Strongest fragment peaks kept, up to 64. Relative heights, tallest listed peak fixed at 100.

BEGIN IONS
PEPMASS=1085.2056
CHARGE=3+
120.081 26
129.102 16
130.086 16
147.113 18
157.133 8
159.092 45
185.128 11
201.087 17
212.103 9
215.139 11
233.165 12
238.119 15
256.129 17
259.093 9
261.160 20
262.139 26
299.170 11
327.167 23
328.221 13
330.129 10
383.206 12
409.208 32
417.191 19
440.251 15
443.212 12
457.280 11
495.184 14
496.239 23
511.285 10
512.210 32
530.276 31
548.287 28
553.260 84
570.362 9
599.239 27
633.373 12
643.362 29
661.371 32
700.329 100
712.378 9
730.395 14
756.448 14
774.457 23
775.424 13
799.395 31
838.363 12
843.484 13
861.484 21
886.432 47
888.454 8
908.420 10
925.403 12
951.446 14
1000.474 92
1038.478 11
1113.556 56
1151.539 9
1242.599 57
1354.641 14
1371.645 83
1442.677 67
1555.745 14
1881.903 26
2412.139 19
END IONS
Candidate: LFWTLLSPNGGGEPTGALAEEINSVFGSFDK
Match probability: 0.99
Precursor mass error: -0.9 ppm
Intensity explained: 84%
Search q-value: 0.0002
Protein: Superoxide dismutase [Mn] (sodA, P54375)
Organism: Bacillus subtilis
Peak identities: 700.329 [y6], 1000.474 [y9], 553.260 [y5], 1371.645 [y12], 1442.677 [y13], 1242.599 [y11], 1113.556 [y10], 886.432 [y8], 159.092 [imm(W)], 512.210 [int. PNGGGE], 661.371 [b5], 409.208 [y3], 530.276 [b4-H2O], 799.395 [y7], 643.362 [b5-H2O], 548.287 [b4], 262.139 [y2], 1881.903 [y18], 120.081 [imm(F)], 774.457 [b6], 327.167 [int. PTGA], 496.239 [y4], 861.484 [b7], 261.160 [b2], 147.113 [y1], 201.087 [int. AE], 256.129 [int. PTG], 129.102 [y1-H2O], 130.086 [y1-NH3], 238.119 [int. PTG-H2O], 440.251 [int. PTGAL], 1555.745 [y14], 756.448 [b6-H2O], 843.484 [b7-H2O], 328.221 [int. TLL], 633.373 [a5], 233.165 [a2], 443.212 [int. LAEE], 185.128 [int. AL], 215.139 [int. TL], 511.285 [int. PTGALA], 330.129 [int. AEE], 212.103 [int. PN], 259.093 [int. EE], 157.133 [int. AL-CO]

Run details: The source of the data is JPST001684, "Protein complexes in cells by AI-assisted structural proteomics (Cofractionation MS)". organism=Bacillus subtilis subsp. subtilis str. 168. Experimental condition: strain: 168. Protein cleavage by trypsin. Run on Q Exactive.